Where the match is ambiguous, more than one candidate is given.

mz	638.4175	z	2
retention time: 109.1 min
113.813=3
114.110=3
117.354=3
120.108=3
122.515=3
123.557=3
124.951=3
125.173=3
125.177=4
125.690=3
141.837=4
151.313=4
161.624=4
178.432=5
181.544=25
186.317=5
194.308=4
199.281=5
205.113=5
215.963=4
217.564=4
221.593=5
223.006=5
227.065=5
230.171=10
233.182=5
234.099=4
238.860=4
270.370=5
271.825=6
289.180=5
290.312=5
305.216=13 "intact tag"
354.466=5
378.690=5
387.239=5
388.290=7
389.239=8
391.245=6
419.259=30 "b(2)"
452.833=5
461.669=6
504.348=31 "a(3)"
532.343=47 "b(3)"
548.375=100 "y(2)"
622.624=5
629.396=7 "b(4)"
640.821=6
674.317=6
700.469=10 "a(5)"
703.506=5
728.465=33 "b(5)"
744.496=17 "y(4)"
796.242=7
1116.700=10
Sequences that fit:
1) [+304.2071]-GGLPVPK[+304.2071] 80%
2) something unlisted 20%

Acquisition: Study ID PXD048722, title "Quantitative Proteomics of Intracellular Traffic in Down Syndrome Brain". The analysed material came from Mus musculus. Experimental condition: strain: Ts65Dn x B6C3F1 offspring; material: cerebral cortex synaptic fraction; extract: Triton-insoluble synaptic fraction. Proteolysis was carried out with trypsin. The spectra were recorded on Orbitrap Fusion.